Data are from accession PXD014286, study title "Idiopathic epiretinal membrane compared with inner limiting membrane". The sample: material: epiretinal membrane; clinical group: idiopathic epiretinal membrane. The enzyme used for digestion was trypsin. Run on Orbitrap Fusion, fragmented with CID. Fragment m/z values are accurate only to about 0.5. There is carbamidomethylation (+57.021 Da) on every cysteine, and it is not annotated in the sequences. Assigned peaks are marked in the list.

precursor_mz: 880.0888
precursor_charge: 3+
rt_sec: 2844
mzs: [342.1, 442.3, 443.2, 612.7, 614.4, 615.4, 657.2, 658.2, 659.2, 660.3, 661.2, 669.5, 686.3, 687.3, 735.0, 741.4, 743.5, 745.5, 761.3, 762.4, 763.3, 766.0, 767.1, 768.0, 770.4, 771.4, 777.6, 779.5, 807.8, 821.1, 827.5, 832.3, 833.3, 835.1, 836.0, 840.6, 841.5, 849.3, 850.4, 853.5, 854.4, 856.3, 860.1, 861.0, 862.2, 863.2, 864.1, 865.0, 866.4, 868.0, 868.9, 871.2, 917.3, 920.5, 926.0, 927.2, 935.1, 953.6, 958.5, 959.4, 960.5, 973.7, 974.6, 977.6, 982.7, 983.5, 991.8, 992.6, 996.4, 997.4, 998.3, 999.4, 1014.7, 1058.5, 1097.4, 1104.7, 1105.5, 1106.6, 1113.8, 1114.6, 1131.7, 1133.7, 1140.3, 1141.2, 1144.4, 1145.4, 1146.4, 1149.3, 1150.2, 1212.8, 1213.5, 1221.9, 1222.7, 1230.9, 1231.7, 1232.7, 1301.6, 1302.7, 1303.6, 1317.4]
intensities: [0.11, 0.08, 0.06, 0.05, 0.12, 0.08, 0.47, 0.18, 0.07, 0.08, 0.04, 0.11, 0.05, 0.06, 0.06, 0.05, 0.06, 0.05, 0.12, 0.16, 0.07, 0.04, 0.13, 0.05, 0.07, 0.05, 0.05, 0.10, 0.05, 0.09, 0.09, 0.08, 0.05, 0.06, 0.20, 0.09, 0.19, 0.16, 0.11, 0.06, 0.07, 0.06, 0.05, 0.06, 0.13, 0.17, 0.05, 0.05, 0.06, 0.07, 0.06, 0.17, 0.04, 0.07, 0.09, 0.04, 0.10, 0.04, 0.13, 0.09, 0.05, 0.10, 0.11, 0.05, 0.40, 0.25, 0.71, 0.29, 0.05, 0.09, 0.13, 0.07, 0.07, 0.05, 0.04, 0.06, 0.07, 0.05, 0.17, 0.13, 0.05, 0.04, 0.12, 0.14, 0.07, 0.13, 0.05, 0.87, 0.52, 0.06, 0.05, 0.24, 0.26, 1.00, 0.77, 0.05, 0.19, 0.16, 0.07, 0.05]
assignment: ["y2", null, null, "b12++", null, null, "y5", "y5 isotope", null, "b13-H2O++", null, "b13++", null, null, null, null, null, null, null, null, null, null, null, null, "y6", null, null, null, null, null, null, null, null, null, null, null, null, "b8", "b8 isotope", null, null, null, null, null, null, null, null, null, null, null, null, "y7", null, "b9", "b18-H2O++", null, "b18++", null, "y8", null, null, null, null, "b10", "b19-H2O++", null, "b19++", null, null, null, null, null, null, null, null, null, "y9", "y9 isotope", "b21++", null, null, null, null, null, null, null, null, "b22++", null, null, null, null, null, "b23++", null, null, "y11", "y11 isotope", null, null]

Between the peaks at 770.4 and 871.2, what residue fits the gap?
A difference of 100.8 is observed; it matches threonine (T), residue mass 101.0.

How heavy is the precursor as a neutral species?
The neutral mass is 2637.245 Da, from (m/z − 1.00728) × 3.

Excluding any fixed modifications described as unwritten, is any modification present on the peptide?
No modification to report.

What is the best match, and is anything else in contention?
AHNQDLGLAGSCLPVFSTLPFAYC, probability 99%

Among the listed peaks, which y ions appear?
y2, y5, y6, y7, y8, y9 and y11.

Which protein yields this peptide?
Collagen alpha-4(IV) chain (COL4A4, P53420), residues 1502 to 1525.